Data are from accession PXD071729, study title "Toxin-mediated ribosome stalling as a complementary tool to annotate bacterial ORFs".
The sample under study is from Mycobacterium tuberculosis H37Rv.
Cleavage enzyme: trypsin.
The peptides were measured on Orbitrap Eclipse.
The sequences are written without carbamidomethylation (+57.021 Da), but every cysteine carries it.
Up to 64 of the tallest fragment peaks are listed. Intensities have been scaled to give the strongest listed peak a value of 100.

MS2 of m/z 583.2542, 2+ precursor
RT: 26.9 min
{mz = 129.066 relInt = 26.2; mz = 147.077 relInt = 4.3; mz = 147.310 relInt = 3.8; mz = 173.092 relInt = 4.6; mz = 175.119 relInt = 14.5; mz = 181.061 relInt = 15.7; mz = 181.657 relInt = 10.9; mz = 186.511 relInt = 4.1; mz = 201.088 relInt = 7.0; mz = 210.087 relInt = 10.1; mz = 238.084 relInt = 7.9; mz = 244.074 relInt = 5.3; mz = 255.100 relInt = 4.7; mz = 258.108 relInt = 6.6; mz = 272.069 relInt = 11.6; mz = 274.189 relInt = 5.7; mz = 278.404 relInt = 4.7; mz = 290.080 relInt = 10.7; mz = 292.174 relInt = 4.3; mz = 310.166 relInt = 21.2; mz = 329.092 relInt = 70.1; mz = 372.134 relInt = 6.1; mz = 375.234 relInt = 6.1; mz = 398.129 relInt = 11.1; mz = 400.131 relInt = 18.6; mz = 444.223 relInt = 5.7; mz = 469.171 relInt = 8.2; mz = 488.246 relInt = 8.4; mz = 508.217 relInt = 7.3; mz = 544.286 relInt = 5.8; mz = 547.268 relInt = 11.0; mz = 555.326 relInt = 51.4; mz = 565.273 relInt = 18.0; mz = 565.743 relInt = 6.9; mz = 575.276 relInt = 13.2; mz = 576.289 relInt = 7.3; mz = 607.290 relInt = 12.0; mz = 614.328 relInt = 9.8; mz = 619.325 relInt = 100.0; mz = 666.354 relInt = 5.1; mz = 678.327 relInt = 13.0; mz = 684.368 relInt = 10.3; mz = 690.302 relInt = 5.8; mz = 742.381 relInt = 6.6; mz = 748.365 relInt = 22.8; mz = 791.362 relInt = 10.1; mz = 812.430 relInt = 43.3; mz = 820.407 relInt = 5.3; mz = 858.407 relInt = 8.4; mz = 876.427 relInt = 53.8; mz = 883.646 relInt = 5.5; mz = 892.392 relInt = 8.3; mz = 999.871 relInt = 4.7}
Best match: ECGAEPM[+15.9949]TVR (99%)
Molecular formula: C45H76N14O18S2; Calculated mass: 1164.4903 Da; Error: +3.0 ppm; Protein: Pyridoxal 5'-phosphate synthase subunit PdxT (pdxT, P9WII7); Residues: 24-33; Taxon: Mycobacterium tuberculosis; Stretches of unproven order: E1-C2, G3-A4, P6-M7
Peaks accounted for:
int. GA 129.07
int. AE-CO 173.09
y1 175.12
int. AE 201.09
int. GAE 258.11
b2-H2O 272.07
y2 274.19
b2 290.08
y5(2+) 310.17
b3-H2O 329.09
y3 375.23
b4-H2O 400.13
y5-CH4SO 555.33
y5 619.33
y6-CH4SO 684.37
y6 748.37
y8-CH4SO 812.43
y8-H2O 858.41
y8 876.43